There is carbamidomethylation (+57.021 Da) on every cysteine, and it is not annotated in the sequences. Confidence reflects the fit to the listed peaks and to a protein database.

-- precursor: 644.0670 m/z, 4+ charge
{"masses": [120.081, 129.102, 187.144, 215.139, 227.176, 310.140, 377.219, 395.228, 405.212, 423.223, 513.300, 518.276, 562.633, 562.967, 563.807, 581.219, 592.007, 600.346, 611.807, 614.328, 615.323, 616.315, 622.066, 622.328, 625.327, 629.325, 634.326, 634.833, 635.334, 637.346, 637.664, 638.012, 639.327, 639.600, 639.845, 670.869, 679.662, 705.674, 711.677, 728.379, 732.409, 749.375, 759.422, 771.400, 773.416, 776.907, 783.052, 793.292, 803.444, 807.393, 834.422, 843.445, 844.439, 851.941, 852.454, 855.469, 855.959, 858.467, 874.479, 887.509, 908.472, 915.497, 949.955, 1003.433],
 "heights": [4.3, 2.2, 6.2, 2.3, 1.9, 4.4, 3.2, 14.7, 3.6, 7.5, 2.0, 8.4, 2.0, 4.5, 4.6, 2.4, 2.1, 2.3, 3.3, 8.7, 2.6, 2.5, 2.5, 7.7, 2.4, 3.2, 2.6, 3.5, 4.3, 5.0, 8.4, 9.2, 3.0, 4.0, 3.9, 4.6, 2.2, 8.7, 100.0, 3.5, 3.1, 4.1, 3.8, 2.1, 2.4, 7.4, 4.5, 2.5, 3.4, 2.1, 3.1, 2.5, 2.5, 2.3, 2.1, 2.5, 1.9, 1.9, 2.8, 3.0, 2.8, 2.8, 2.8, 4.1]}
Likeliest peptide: EPTIPHACDPDLTFDAITTFRR
Match confidence: probable, 90%
Modified residues: only the fixed ones | Monoisotopic mass: 2572.2380 Da | Error: +0.3 ppm | Bond coverage: 11 of 21 | Neutral mass: 2572.239 Da | Residues the ladder does not order: P5-H6, A7-C8, F14-R22
Explained peaks: imm F = 120.08, internal TI-28 = 187.14, internal TI = 215.14, b3-18 = 310.14, b4-18 = 423.22, y13^3 = 518.28, y9^2 = 563.81, y21^4 = 611.81, y10^2 = 614.33, y11^2 = 670.87, y18^3 = 711.68, y12^2 = 728.38, y19^3 = 749.38, y13^2 = 776.91, y20^3 = 783.05, y14^2 = 834.42, y16^2 = 949.96, b9-18 = 1003.43

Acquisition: Conditions of this sample: run type: standard. Peptides were fragmented with HCD. Source: synthetic peptides.